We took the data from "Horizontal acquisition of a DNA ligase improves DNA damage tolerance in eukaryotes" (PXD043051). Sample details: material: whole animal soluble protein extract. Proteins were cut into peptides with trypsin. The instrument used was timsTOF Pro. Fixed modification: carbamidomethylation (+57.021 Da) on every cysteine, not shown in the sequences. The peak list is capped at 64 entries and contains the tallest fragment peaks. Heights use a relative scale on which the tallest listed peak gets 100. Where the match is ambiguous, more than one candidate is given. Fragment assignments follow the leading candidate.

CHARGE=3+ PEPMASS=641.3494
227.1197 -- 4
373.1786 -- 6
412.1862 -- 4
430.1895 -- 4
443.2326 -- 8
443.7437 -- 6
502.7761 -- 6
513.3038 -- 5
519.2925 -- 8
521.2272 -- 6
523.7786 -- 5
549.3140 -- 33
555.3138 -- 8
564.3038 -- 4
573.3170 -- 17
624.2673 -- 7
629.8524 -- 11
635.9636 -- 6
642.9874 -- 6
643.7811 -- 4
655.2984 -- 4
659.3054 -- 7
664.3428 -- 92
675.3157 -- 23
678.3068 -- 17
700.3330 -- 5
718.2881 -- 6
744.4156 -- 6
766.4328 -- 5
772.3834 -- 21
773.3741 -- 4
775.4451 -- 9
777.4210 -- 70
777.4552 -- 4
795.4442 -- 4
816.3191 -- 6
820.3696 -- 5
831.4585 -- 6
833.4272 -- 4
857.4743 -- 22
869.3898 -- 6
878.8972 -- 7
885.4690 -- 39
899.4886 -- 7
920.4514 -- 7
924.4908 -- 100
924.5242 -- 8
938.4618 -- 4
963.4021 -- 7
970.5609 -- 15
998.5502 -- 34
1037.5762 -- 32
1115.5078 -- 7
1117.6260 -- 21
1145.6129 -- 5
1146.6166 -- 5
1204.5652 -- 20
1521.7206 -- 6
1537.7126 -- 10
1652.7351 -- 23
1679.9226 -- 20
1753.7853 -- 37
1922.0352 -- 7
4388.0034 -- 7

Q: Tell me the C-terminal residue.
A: Residue: arginine (R).

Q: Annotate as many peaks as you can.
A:
- 549.3140: y(4)
- 664.3428: y(5)
- 777.4210: y(6)
- 924.4908: y(7)
- 1037.5762: y(8)
- 519.2925: y(8)^2
- 775.4451: y(13)^2
- 373.1786: b(3)
- 430.1895: b(4)
- 772.3834: b(7)
- 885.4690: b(8)
- 443.2326: b(8)^2
- 998.5502: b(9)
- 1145.6129: b(10)
- 573.3170: b(10)^2
- 629.8524: b(11)^2
- 766.4328: y(13)-18^2
- 831.4585: y(14)-17^2
- 412.1862: b(4)-18
- 655.2984: b(6)-18
- 564.3038: b(10)-18^2
- 857.4743: a(8)
- 970.5609: a(9)
- 1117.6260: a(10)
- 1922.0352: parent
- 1146.6166: b(10) 13C

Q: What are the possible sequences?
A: DKEGKDVLLFIDNIFR [confident, 99%]

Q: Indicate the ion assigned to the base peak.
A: m/z 924.4908 is labelled y(7), which refers to the last 7 residues (FIDNIFR), charge 1+.

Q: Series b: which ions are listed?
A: b3, b4, b7, b8, b9, b10 and b11.

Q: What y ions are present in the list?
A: y4, y5, y6, y7, y8 and y13.